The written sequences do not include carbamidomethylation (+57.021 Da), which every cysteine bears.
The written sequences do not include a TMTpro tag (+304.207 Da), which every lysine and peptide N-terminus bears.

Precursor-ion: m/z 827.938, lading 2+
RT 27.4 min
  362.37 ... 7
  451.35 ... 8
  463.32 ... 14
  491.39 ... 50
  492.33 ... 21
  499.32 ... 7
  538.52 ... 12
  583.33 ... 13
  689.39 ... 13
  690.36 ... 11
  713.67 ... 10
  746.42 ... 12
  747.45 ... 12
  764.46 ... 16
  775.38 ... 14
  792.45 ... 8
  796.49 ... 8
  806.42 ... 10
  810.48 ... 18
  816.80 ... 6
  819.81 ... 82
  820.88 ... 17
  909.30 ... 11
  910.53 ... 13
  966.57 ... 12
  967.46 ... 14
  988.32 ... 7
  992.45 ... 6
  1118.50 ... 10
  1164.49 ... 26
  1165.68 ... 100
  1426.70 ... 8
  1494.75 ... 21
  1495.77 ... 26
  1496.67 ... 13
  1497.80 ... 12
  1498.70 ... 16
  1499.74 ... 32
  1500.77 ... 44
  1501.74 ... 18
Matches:
#1 GEPTGPCNSK (confidence 0.99)
Modifications: only the fixed ones; Molecular formula: C57[13C]14H117N15[15N]4O23S; Matched intensity: 35%; Cleavages seen: 6 of 9; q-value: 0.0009; From protein: Junctional cadherin 5-associated protein (JCAD, Q9P266); Residues: 804-813
Ion assignments:
| m/z | ion |
|---|---|
| 819.81 | precursor-NH3^2+ |
| 491.39 | b2 |
| 1164.49 | y8 |
| 492.33 | b2 iso1 |
| 463.32 | a2 |
| 689.39 | b4 |
| 966.57 | y6 |
| 538.52 | y2 |
| 746.42 | b5 |
| 909.30 | y5 |
| 451.35 | y1 |
| 362.37 | b1 |

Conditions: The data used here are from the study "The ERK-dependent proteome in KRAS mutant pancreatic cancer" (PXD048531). The origin of the sample is Homo sapiens. Sample details: material: cultured cells; health: pancreatic ductal adenocarcinoma (KRAS mutant); extract: total peptides (global proteome); multiplexed conditions: SCH772984 1 uM vs vehicle (DMSO), 1 h and 24 h; fraction: 16. The sample was digested using trypsin. Spectra from Orbitrap Fusion Lumos, fragmentation method CID. Fragment tolerance: 0.5 m/z.